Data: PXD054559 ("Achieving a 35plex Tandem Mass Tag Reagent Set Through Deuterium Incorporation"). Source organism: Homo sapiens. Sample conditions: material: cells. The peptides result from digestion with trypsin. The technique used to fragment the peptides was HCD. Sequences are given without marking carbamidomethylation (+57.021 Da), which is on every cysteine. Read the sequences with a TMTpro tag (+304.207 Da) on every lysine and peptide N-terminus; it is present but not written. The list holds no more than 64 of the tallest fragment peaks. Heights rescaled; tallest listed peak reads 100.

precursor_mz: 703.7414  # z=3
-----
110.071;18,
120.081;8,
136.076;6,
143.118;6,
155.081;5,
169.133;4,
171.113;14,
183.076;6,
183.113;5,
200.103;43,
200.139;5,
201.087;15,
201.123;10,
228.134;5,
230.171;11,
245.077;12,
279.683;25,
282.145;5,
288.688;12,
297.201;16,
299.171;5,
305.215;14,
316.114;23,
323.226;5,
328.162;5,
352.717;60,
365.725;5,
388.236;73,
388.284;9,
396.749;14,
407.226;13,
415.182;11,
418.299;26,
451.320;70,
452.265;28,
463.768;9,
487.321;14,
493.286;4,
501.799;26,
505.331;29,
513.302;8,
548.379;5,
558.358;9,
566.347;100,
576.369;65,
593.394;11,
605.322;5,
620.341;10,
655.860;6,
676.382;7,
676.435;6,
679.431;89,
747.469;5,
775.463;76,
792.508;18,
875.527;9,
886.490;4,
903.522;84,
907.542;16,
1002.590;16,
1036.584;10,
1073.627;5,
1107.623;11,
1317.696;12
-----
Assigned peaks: 451.320 y1 | 566.347 y2 | 679.431 y3 | 792.508 y4 | 907.542 y5 | 1036.584 y6 | 1107.623 y7 | 418.299 b1 | 505.331 b2 | 576.369 b3 | 775.463 b5 | 903.522 b6 | 1002.590 b7 | 1073.627 b8 | 1317.696 b10 | 487.321 b2-H2O | 558.358 b3-H2O | 886.490 b6-NH3 | 747.469 a5 | 875.527 a6 | 143.118 internal VA-CO | 171.113 internal VA | 183.076 internal AE-H2O | 200.103 internal AQ | 200.139 internal QV-CO | 201.087 internal AE | 228.134 internal QV | 245.077 internal ED | 299.171 internal AQV | 316.114 internal AED | 328.162 internal QAQ | 415.182 internal VAED | 305.215 intact tag
Shortlist: {"LSAQAQVAEDILDK": "high"}
Monoisotopic mass: 2108.1974 Da; Cleavages seen: 12 of 13; Species: Homo sapiens; Measured neutral mass: 2108.202 Da